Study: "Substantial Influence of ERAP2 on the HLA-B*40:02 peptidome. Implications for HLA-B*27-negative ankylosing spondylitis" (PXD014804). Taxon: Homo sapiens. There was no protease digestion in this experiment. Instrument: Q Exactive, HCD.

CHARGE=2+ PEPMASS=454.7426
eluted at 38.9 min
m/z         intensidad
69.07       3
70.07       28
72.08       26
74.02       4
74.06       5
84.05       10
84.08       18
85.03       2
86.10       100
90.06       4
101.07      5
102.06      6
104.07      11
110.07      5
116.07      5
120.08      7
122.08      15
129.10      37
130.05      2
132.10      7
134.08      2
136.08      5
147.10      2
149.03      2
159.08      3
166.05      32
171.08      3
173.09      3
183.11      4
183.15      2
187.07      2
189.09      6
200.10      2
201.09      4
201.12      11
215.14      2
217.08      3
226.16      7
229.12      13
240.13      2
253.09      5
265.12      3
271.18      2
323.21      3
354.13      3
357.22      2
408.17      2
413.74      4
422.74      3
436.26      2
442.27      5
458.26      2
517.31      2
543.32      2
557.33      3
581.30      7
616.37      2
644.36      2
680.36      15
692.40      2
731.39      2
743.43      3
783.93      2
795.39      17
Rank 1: IDVKVTSM(ox)
Estimated probability: 99%
Modified residues: oxidation on M8
Precursor error: +2.4 ppm
Share of listed intensity explained: 55%
Backbone bonds with an ion: 6 of 7
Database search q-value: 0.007
Taxon: Homo sapiens
What each peak is: 166.05: y1, 253.09: y2, 354.13: y3, 581.30: y5, 680.36: y6, 795.39: y7, 229.12: b2, 743.43: b7, 102.06: y1-CH4SO, 189.09: y2-CH4SO, 731.39: y7-CH4SO, 201.12: a2, 422.74: p-CH4SO++, 442.27: internal DVKV, 72.08: immonium V, 74.06: immonium T, 84.08: immonium K-NH3, 86.10: immonium L/I